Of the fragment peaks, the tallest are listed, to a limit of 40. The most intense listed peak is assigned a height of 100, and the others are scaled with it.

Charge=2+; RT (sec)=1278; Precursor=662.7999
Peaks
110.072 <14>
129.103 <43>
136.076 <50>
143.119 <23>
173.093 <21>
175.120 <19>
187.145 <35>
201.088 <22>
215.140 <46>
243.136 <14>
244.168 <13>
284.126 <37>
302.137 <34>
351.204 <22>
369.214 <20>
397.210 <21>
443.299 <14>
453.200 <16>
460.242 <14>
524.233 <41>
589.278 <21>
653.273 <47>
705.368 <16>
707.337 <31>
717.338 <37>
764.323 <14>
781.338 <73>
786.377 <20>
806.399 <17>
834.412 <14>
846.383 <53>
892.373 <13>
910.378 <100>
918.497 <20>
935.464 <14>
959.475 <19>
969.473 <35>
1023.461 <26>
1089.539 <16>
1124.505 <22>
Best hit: EATLEQEAMM[+15.9949]R
Posterior probability: 60%
Could also be: EATLEQEAM[+15.9949]MR (35%)
Localization is not certain.
Protein match: Lon protease (lon, A0A4P6HPL7) | Measured neutral mass: 1323.585 Da
Peak annotations, assuming the first:
a2	173.093
y1	175.120
int. TL-CO	187.145
b2	201.088
int. TL	215.140
int. LE	243.136
b3-H2O	284.126
b3	302.137
b4-H2O	397.210
y3	453.200
y4	524.233
y10-H2O++	589.278
y5	653.273
y6-CH4SO	717.338
y6	781.338
y7-CH4SO	846.383
y7-H2O	892.373
y7	910.378
y8	1023.461
y9	1124.505

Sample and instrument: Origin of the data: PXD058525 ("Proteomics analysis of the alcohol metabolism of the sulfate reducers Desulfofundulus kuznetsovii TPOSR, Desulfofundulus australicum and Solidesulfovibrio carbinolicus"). The peptides result from digestion with trypsin. Measured on Orbitrap Exploris 480 (HCD).